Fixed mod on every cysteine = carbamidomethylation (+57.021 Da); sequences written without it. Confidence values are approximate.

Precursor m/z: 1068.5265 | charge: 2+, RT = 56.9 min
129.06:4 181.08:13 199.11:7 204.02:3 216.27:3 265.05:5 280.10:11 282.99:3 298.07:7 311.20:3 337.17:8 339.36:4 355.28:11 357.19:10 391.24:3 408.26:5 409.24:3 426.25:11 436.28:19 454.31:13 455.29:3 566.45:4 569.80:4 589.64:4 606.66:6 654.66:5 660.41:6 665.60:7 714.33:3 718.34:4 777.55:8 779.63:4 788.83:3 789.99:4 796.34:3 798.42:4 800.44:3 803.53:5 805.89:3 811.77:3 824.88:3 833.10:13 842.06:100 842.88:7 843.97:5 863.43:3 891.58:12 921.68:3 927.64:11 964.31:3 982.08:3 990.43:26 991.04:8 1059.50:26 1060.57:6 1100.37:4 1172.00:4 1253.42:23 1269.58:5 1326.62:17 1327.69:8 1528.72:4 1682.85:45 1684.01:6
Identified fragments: 129.06 a2; 337.17 b4-H2O; 355.28 b4; 426.25 a5; 436.28 b5-H2O; 454.31 b5; 455.29 b5 M+1; 718.34 y6; 833.10 y16-H2O^2 or y7; 842.06 y16^2; 891.58 y17^2; 964.31 b11; 990.43 y19^2; 1269.58 y11; 1326.62 y12; 1327.69 y12 M+1; 1528.72 y14; 1682.85 y16; 1684.01 y16 M+1
Match: GVPTVPGSDGPLPEDEETALR - 0.99
Modified residues: none
Formula: C91H146N24O35
Calculated mass: 2135.0382 Da
Precursor error: +0.1 ppm
Explained intensity: 54%
Bonds covered: 8 of 20
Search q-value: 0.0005
Measured neutral mass: 2135.038 Da
Specificity: one end was not made by the enzyme

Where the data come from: The digest was prepared with trypsin. Fragmentation: HCD; instrument: Orbitrap Fusion. MS2 resolution: low (0.5 m/z tolerance).